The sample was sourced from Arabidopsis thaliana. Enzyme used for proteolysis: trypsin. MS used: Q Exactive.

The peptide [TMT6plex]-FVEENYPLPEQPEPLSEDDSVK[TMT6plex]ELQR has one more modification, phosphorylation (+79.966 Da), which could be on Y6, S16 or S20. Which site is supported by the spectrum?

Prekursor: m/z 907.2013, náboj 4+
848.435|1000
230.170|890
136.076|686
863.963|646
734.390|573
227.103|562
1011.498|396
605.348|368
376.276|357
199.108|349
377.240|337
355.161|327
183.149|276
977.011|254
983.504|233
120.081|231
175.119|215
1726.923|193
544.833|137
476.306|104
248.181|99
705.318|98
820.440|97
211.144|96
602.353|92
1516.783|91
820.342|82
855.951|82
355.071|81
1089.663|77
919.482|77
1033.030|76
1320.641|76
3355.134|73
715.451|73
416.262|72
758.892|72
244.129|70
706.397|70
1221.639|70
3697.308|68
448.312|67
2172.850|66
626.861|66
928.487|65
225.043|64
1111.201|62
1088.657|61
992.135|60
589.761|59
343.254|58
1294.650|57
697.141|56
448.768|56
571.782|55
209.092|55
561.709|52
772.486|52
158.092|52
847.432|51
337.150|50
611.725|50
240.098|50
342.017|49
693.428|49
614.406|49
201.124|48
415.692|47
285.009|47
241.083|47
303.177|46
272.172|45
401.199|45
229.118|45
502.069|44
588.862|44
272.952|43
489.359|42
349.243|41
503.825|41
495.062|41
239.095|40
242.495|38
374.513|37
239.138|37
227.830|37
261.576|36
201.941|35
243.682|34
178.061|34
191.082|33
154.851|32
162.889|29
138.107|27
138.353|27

The residue carrying it is S16: [TMT6plex]-FVEENYPLPEQPEPLS[Phospho]EDDSVK[TMT6plex]ELQR. It is S16, and not S20, that fits y7(2+) at 544.833, y8(2+) at 602.353 and y7 at 1088.657. Placement on S16 fits b6 at 1011.498 and b8 at 1221.639; placement on Y6 does not.

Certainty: almost certain, 99%
Ions assigned:
120.081: Imm-F
136.076: Imm-Y
158.092: y1-NH3
175.119: y1
183.149: internal-PL-CO
199.108: internal-PE-CO
201.124: internal-VE-CO
209.092: internal-PE-H2O
211.144: internal-PL
227.103: internal-PE
229.118: internal-VE
230.170: tag ion
303.177: y2
337.150: internal-PEQ-H2O
349.243: a1
355.161: internal-PEQ
377.240: b1
416.262: y3
448.312: a2
476.306: b2
544.833: y7(2+)
602.353: y8(2+)
605.348: b3
706.397: a4
734.390: b4
758.892: y11-H3PO4(2+)
820.440: a5
848.435: b5
863.963: y13-H3PO4(2+)
928.487: y14-H3PO4(2+)
977.011: y15-H3PO4(2+)
983.504: a6
1011.498: b6
1088.657: y7
1089.663: y7 M+1
1221.639: b8
1516.783: y11-H3PO4
1726.923: y13-H3PO4